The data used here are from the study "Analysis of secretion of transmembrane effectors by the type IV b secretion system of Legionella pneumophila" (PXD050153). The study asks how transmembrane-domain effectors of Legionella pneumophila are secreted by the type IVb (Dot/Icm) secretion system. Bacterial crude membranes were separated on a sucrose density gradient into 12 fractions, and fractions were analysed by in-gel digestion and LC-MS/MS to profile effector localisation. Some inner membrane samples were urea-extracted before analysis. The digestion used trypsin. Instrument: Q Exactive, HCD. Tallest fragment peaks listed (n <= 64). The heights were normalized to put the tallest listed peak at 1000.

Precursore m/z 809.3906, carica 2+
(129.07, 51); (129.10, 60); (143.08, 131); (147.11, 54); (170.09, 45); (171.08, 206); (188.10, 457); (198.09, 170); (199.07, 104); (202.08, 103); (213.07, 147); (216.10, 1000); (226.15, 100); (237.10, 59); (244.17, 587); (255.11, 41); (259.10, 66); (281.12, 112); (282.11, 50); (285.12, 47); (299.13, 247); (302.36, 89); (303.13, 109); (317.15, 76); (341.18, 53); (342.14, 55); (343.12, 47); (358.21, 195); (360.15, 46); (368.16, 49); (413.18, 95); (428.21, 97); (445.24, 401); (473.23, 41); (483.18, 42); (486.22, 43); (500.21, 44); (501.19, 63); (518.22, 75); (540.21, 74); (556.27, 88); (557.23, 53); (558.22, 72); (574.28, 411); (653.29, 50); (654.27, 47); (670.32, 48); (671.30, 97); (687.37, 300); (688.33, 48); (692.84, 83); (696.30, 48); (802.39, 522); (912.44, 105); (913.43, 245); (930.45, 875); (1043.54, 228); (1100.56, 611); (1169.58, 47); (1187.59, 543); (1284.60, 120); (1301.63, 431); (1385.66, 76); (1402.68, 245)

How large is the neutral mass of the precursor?
Subtract 1.00728 from the m/z and multiply the result by 2: 1616.767 Da.

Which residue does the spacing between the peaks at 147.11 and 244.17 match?
The separation is 97.06, consistent with proline (P) at residue mass 97.05.

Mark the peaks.
147.11 y1 +K
244.17 y2 +P
358.21 y3 +N
445.24 y4 +S
574.28 y5 +E
687.37 y6 +I
802.39 y7 +D
930.45 y8 +Q
1043.54 y9 +I
1100.56 y10 +G
1187.59 y11 +S
1301.63 y12 +N
1402.68 y13 +T
216.10 b2 +NT
317.15 b3 +T
518.22 b5 +NS
688.33 b7 +GI
129.10 y1-H2O
226.15 y2-H2O
341.18 y3-NH3
428.21 y4-NH3
556.27 y5-H2O
912.44 y8-H2O
913.43 y8-NH3
1169.58 y11-H2O
1284.60 y12-NH3
1385.66 y13-NH3
692.84 y13-H2O++
198.09 b2-H2O
199.07 b2-NH3
299.13 b3-H2O
413.18 b4-H2O
500.21 b5-H2O
501.19 b5-NH3
557.23 b6-H2O
558.22 b6-NH3
670.32 b7-H2O
671.30 b7-NH3
188.10 a2
202.08 int(NS)
259.10 int(NSG)
285.12 int(TNS-H2O)
303.13 int(TNS)
360.15 int(TNSG)
486.22 int(QDIE)

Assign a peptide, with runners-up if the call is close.
1. NTTNSGIQDIESNPK: 0.99

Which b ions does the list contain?
b2, b3, b5 and b7.

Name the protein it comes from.
MetQ/NlpA family lipoprotein (C3928_09225, A0A2S6EYH5), residues 155 to 169 (shared; other genes: 4).

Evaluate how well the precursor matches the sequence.
By calculation the m/z is 809.3894, which means an error of +1.5 ppm.